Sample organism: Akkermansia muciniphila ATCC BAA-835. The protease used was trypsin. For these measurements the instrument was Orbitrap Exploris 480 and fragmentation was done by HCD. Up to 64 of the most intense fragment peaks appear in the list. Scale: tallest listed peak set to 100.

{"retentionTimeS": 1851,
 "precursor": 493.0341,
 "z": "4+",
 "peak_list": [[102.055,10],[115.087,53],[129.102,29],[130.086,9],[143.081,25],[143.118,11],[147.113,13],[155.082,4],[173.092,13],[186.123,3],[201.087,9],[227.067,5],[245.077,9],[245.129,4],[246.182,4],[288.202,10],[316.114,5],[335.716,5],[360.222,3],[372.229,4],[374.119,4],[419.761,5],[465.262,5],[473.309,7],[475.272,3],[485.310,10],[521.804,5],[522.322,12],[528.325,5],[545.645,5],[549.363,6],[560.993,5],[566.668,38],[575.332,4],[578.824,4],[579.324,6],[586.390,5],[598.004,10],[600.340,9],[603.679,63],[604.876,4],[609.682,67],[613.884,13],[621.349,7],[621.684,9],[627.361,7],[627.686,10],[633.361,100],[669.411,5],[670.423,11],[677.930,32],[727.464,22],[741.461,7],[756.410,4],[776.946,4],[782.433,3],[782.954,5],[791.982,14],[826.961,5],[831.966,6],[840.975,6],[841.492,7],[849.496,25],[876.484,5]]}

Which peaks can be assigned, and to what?
ion	m/z
y1	147.11
y2	246.18
y3	360.22
y4	473.31
y5	586.39
y9²⁺	549.36
y10²⁺	613.88
y11²⁺	677.93
y12²⁺	727.46
y12³⁺	485.31
y13²⁺	791.98
y13³⁺	528.33
y14²⁺	849.50
y14³⁺	566.67
y15³⁺	609.68
y16³⁺	633.36
y16⁴⁺	475.27
b2	143.08
y1-H2O	129.10
y1-NH3	130.09
y10-H2O²⁺	604.88
y11-NH3²⁺	669.41
a2	115.09
internal AE-CO	173.09
internal AE	201.09
internal ED-H2O	227.07
internal ED	245.08
internal AED	316.11
internal EDE	374.12
imm E	102.06

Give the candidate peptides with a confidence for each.
AAEDEVKERINKLLNVK 99%